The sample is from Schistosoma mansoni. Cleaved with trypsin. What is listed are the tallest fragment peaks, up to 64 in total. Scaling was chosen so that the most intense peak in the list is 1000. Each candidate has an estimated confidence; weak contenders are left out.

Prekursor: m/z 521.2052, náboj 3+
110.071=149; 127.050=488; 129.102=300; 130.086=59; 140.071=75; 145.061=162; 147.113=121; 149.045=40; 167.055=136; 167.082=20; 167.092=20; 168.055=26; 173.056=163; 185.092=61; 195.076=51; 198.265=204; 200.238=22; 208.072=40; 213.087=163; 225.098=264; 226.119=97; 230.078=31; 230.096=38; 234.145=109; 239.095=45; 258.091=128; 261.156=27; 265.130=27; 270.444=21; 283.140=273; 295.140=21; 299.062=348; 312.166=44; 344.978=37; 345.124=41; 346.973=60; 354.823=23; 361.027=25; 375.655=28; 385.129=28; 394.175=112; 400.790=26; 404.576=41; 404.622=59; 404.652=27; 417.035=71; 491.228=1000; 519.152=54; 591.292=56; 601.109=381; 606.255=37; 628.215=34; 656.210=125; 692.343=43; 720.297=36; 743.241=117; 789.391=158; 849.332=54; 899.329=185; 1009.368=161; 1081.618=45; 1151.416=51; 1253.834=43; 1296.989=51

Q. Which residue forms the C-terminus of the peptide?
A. K (lysine).

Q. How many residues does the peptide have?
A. Residue count: 14.

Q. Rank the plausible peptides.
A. GDGVSHC[Carbamidomethyl]ENDPC[Carbamidomethyl]SK (0.99)

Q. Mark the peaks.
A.
147.113	y1
234.145	y2
394.175	y3
491.228	y4
606.255	y5
720.297	y6
849.332	y7
1009.368	y8
173.056	b2
230.078	b3
129.102	y1-H2O
130.086	y1-NH3
1151.416	b11-NH3
145.061	a2
345.124	PC[Carbamidomethyl]S internal
385.129	SHC[Carbamidomethyl] internal
519.152	C[Carbamidomethyl]END internal
110.071	H immonium

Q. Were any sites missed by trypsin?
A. The peptide contains none.

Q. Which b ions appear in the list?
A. b2 and b3.

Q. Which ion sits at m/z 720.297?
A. m/z 720.297 is labelled y6, which refers to the last 6 residues (NDPCSK), charge 1+.

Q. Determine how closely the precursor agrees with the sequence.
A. +0.3 ppm, based on a calculated m/z of 521.2050.